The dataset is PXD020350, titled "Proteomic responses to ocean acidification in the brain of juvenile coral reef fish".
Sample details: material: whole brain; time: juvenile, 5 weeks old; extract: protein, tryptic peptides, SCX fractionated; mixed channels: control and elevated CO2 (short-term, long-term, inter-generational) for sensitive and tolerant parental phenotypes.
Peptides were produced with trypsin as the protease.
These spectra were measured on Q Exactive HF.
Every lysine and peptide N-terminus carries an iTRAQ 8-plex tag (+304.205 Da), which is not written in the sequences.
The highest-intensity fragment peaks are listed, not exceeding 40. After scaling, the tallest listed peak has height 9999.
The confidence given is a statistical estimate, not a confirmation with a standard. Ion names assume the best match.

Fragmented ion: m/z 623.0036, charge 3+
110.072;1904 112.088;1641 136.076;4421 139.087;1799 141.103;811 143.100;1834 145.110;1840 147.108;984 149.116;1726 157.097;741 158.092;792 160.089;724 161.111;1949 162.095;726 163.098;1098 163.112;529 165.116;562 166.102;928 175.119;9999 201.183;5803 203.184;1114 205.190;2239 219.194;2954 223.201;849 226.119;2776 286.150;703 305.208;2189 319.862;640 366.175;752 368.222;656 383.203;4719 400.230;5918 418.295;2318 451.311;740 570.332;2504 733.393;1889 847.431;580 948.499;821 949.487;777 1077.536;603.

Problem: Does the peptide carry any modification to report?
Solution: Negative.

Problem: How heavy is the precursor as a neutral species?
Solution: 1865.989 Da, where the mass equals 3 times (m/z − 1.00728).

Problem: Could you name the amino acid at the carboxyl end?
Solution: R, arginine.

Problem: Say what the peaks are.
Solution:
112.088 → Imm-R-NH3
136.076 → Imm-Y
158.092 → y(1)-NH3
175.119 → y(1)
226.119 → int. PQ
286.150 → y(2)-NH3
383.203 → y(3)-NH3
400.230 → y(3)
418.295 → b(1)
570.332 → y(5)
733.393 → y(6)
847.431 → y(7)
948.499 → y(8)
1077.536 → y(9)

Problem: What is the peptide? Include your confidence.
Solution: LTRDETNYGIPQR [0.99]

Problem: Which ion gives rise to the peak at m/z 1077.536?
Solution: That peak, m/z 1077.536, is y(9): the last 9 residues (ETNYGIPQR), charge 1+.

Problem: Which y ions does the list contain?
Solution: y1, y3, y5, y6, y7, y8 and y9.

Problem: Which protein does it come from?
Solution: Small ribosomal subunit protein RACK1 (A0A3Q1ETR9), residues 45 to 57.

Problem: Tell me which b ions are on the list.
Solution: b1.